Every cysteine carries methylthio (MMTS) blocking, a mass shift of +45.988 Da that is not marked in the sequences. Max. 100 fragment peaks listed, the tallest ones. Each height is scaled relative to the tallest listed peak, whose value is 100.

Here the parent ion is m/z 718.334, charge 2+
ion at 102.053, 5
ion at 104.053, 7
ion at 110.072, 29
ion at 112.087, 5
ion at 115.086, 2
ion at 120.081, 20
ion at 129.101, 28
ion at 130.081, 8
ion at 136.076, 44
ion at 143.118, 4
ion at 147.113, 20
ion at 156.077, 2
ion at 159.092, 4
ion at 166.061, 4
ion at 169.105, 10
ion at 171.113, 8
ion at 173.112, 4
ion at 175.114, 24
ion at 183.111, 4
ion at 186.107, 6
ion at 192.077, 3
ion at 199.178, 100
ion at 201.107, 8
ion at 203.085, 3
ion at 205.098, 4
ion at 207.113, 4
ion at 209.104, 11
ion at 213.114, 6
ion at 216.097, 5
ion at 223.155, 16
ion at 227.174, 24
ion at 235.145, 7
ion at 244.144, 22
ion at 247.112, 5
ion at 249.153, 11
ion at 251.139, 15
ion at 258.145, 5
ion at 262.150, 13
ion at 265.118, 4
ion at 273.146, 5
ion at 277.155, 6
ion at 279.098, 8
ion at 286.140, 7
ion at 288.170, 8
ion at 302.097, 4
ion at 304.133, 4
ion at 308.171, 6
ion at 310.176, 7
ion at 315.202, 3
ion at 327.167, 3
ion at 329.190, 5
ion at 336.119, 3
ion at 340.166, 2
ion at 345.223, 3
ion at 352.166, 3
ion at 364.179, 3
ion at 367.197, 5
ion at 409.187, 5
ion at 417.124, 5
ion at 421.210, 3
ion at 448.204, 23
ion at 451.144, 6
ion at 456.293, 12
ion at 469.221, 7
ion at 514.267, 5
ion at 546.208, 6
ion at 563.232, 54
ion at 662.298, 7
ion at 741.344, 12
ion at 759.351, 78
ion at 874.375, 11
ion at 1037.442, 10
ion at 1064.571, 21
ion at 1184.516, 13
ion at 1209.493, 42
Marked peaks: 129.101: y1-18 | 136.076: Y immonium | 143.118: IG-28 internal | 147.113: y1 | 171.113: IG internal | 199.178: a2 | 227.174: b2 | 279.098: DY internal | 286.140: IGD internal | 302.097: N(deam)GE internal | 336.119: GDY internal | 417.124: N(deam)GED internal | 448.204: y4 | 451.144: GDYD internal | 546.208: y5-17 | 563.232: y5 | 662.298: y6 | 741.344: y7-18 | 759.351: y7 | 874.375: y8 | 1037.442: y9 | 1209.493: y11
Proposed sequence: LIGDYDPVN(deam)GEDK
Confidence: 99%
Calculated mass: 1434.6515 Da
Matched intensity: 56%
Backbone bonds with an ion: 8 of 12
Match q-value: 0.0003
Measured neutral mass: 1434.653 Da
Residues whose order the peaks leave open: G3-D4, G10-D12

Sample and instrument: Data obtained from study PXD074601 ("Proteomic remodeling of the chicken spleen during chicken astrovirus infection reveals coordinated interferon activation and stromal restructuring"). Taxonomy: Gallus gallus. Sample details: strain: specific-pathogen-free White Leghorn; material: spleen; time: 4 days post-infection. Protease used: trypsin. Tandem mass spectra were obtained on Q Exactive.